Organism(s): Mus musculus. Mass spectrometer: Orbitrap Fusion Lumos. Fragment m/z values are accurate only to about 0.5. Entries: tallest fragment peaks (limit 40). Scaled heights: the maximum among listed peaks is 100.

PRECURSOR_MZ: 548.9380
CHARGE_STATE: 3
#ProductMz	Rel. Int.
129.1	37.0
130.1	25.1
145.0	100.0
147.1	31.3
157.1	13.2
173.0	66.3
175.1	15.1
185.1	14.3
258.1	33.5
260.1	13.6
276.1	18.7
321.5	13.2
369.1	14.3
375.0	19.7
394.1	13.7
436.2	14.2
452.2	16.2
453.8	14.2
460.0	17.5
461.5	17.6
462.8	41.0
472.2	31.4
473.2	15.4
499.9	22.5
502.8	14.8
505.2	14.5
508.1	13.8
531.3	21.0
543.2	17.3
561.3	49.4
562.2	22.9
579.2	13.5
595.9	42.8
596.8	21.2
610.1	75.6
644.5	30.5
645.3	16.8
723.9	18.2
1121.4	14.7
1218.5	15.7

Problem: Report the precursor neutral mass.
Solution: 1643.792 Da, found by subtracting 1.00728 from the m/z and multiplying the difference by 3.

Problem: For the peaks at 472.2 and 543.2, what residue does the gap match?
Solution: The step is 71.0; alanine (A) has residue mass 71.0 and matches it.

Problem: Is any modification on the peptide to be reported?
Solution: Reportable modification: yes; phosphorylation on S5.

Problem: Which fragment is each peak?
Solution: y1 +K at 147.1, y2 +E at 276.1, y4 +PV at 472.2, y5 +A at 543.2, y10^2 at 561.3, y12^3 +PS[+79.9663] at 462.8, b2 +TA at 173.0, b3 +S at 260.1, y1-H2O at 129.1, y2-H2O at 258.1, y11-H3PO4^2 at 595.9, y14-H3PO4^2 at 723.9, b10-H3PO4^2 at 502.8, a2 at 145.0, y12-H3PO4^2 or y11^2 at 644.5

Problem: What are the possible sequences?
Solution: TASPS[+79.9663]PLRPDAPVEK
Estimated probability: 85%
Also possible: TAS[+79.9663]PSPLRPDAPVEK (confidence 10%)
Same sequence; the site is what is uncertain.